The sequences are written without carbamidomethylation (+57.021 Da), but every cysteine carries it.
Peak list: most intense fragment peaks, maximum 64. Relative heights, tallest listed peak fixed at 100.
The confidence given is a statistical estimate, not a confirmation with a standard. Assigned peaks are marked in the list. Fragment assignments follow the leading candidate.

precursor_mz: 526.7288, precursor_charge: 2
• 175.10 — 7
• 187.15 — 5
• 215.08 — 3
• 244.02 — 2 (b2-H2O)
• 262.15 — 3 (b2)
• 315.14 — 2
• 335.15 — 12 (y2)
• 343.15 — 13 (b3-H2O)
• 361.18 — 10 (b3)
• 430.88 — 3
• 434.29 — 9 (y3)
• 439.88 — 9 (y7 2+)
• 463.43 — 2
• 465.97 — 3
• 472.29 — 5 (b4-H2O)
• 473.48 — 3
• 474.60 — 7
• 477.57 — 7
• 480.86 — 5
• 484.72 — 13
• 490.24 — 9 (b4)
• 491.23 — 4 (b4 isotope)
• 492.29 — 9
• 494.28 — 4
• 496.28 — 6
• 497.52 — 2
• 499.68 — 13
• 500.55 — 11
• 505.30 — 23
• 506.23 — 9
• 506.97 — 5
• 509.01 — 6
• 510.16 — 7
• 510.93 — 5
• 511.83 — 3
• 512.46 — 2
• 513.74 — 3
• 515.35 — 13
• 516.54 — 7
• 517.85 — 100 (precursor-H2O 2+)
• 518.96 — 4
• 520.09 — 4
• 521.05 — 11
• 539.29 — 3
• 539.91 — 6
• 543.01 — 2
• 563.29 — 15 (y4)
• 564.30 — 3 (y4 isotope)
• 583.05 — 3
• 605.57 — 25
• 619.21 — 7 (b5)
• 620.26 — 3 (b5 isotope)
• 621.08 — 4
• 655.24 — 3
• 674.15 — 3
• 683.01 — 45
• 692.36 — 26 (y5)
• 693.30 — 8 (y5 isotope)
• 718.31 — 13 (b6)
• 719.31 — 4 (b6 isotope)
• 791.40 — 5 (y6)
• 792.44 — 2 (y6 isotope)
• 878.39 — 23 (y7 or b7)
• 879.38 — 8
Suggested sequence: (carb)-MSVEEVCR
Probability: 0.85
Competing matches: something unlisted 0.15
Calculated mass: 1051.4427 Da | Precursor error: +0.4 ppm | Explained intensity: 48% | Bonds covered: 6 of 7 | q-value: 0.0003 | Protein: Sodium/potassium-transporting ATPase subunit alpha-3 (Atp1a3, Q6PIC6) | Residues: 36-43 | Taxon: Mus musculus | Measured neutral mass: 1051.443 Da | Residues the ladder does not order: C7-R8

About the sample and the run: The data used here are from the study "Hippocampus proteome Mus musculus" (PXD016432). The sample was sourced from Mus musculus. For digestion, trypsin was used. Fragment spectra were generated by CID and measured on Orbitrap Fusion ETD. The fragment scans are low resolution (about ±0.5 m/z).